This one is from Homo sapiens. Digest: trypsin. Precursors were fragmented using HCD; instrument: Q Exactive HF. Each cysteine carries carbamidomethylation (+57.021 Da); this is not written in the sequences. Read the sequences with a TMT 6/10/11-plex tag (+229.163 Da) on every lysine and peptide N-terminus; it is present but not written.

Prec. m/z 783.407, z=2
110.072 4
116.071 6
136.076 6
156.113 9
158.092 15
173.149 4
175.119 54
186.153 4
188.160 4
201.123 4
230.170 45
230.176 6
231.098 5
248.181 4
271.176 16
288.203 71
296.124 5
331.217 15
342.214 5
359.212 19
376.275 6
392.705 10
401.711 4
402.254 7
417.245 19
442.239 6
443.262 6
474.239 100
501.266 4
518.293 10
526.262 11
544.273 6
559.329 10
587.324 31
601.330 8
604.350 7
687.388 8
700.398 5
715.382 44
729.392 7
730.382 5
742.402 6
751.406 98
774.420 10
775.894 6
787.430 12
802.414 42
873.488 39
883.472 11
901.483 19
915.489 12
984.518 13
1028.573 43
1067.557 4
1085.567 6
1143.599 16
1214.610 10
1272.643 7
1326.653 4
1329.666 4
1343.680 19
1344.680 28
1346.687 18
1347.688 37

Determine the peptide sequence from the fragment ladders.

Precursor (2+) at m/z 783.407: neutral mass 1564.799 Da.

y ladder (C-terminus first), start = water + proton (19.018):
y1 175.119: +156.101 = R
y2 288.203: +113.084 = L/I
y3 417.245: +129.042 = E
y4 518.293: +101.048 = T
Delta (MH+ - last y): 1047.51 = an unresolved gap

Stepping through the b ions from the N-terminus, beginning from a proton (1.007):
b1 359.212: +358.205 = E with the terminal +229.16
b2 474.239: +115.027 = D
b3 587.324: +113.085 = L/I
b4 715.382: +128.058 = Q
b5 802.414: +87.032 = S
b6 901.483: +99.069 = V

Given the precursor mass, the b ion at 901.483 and the y ion at 518.293 break bonds that are 147.04 apart: M(+15.99)

The matched peptide reads EDIQSVM[Oxidation]TEIR and has a calculated mass of 1564.797 Da. Telling L from I takes more than these masses.

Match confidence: 99%
Explained peaks:
- 474.239: b2
- 751.406: prec-CH4SO^2
- 288.203: y2
- 175.119: y1
- 230.170: cleaved tag
- 715.382: b4
- 1028.573: y9-CH4SO
- 802.414: b5
- 873.488: a6
- 587.324: b3
- 417.245: y3
- 901.483: b6
- 359.212: b1
- 271.176: y2-NH3
- 1143.599: y10-CH4SO
- 331.217: a1
- 158.092: y1-NH3
- 984.518: b7-CH4SO
- 915.489: y8-CH4SO
- 787.430: y7-CH4SO
- 883.472: b6-H2O
- 559.329: a3
- 518.293: y4
- 774.420: a5
- 1214.610: b9-CH4SO
- 601.330: y5-CH4SO
- 687.388: a4
- 1085.567: b8-CH4SO
- 700.398: y6-CH4SO
- 231.098: internal TE
- 501.266: y4-NH3